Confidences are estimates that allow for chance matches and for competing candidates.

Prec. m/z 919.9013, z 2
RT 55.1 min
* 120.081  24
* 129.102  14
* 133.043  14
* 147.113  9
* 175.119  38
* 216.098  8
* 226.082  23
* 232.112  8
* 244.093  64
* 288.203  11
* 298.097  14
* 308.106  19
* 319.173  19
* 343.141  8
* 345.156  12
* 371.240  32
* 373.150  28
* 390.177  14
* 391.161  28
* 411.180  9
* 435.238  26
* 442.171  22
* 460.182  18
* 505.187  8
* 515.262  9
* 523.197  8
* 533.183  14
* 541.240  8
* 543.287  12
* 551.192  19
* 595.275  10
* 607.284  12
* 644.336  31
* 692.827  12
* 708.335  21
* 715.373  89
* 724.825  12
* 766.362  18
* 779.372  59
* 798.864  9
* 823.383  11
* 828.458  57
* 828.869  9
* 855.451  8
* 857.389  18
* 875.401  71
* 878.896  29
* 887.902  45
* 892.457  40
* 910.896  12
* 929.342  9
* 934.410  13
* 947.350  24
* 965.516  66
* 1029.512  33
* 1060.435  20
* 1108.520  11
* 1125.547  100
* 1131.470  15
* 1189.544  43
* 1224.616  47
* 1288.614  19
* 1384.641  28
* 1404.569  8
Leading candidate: ENFC[Carbamidomethyl]VC[Carbamidomethyl]HLATGDM[Oxidation]LR, 99%
Molecular formula: C75H119N23O25S3; Bond coverage: 12 of 14; Protein: Adenylate kinase 2, mitochondrial (AK2, P54819); Residues: 37-51; Neutral mass: 1837.788 Da; Order not shown by the fragments: E1-N2, G11-D12
Fragment assignments:
120.081 → imm(F)
133.043 → imm(C(cam))
175.119 → y1
216.098 → a2
226.082 → b2-18
244.093 → b2
288.203 → y2
298.097 → C[Carbamidomethyl]H internal
308.106 → FC[Carbamidomethyl] internal
371.240 → y3-64
373.150 → b3-18
391.161 → b3
411.180 → C[Carbamidomethyl]HL internal
435.238 → y3
515.262 → y9^2
523.197 → a4
533.183 → b4-18
543.287 → y5-64
551.192 → b4
595.275 → y10^2
607.284 → y5
644.336 → y6-64
692.827 → y12-64^2
708.335 → y6
715.373 → y7-64
724.825 → y12^2
779.372 → y7
828.458 → y8-64
887.902 → precursor-64^2
892.457 → y8
910.896 → precursor-18^2
929.342 → b7-18
947.350 → b7
965.516 → y9-64
1029.512 → y9
1060.435 → b8
1125.547 → y10-64
1131.470 → b9
1189.544 → y10
1224.616 → y11-64
1288.614 → y11
1384.641 → y12-64
1404.569 → b12

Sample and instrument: The biological source of the sample is Homo sapiens. The peptide ions were fragmented by HCD.